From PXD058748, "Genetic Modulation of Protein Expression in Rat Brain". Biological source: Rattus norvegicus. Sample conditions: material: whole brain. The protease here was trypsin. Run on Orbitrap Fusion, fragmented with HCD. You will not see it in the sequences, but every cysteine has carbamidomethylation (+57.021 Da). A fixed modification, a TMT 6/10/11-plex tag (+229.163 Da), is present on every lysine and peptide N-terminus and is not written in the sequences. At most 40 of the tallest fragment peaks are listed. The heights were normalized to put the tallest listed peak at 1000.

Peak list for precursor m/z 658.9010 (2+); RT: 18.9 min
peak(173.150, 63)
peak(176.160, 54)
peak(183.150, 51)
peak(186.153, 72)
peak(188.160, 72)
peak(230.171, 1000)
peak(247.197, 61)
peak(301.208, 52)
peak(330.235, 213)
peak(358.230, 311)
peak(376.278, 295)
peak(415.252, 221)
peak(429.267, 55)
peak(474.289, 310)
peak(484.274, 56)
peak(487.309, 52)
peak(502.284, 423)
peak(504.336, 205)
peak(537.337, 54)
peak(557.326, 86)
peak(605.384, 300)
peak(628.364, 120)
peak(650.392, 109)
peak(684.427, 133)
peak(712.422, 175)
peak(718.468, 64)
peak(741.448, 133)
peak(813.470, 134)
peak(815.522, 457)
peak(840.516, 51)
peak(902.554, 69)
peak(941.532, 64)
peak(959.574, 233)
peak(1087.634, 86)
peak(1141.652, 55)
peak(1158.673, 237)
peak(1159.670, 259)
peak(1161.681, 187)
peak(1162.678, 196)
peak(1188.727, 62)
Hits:
#1 QGSPLTQK: firm
Molecular formula: C52[13C]8H103N13[15N]2O17 | Theoretical neutral mass: 1315.7865 Da | Error: +0.7 ppm | Backbone bonds with an ion: 7 of 7 | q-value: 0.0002
Interpreted peaks:
376.278: y1
504.336: y2
605.384: y3
718.468: y4
815.522: y5
902.554: y6
959.574: y7
358.230: b1
415.252: b2
502.284: b3
712.422: b5
813.470: b6
941.532: b7
487.309: y2-NH3
484.274: b3-H2O
330.235: a1
474.289: a3
684.427: a5
650.392: prec-NH3 2+
230.171: tag ion